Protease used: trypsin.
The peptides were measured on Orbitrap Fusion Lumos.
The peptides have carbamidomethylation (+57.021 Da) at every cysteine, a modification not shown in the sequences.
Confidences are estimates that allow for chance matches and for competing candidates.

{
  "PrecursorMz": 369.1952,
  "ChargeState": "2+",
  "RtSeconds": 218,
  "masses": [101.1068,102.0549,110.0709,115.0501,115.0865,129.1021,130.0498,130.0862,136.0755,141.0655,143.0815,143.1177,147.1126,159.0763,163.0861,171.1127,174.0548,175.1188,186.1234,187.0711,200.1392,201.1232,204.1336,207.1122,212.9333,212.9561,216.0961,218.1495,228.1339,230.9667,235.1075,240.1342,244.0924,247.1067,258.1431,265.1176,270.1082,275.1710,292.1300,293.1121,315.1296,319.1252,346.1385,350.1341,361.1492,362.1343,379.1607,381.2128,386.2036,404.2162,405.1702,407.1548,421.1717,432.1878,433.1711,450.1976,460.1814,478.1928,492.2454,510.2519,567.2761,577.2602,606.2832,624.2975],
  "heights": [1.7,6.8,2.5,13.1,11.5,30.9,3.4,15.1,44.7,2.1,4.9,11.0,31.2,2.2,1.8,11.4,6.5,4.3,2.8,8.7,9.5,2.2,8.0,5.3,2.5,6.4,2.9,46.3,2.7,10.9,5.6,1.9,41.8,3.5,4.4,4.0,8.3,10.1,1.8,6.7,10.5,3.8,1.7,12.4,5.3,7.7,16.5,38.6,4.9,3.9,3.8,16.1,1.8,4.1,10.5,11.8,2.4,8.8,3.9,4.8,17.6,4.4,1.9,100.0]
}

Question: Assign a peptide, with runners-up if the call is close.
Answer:
1) LGGEYAK | very strong

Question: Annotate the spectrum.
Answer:
  624.2975 y6
  218.1495 y2
  136.0755 imm(Y)
  244.0924 int(GGE)
  381.2128 y3
  147.1126 y1
  129.1021 y1-H2O
  567.2761 y5
  407.1548 int(GGEY)
  130.0862 y1-NH3
  115.0501 int(GG)
  350.1341 int(GEY)
  171.1127 b2
  143.1177 a2
  200.1392 a3
  187.0711 int(GE)
  102.0549 imm(E)
  293.1121 int(EY)
  235.1075 int(YA)
  207.1122 int(YA-CO)
  510.2519 y4
  265.1176 int(EY-CO)
  492.2454 y4-H2O
  228.1339 b3
  159.0763 int(GE-CO)
  201.1232 y2-NH3
  606.2832 y6-H2O
  421.1717 int(GEYA)
  101.1068 imm(K)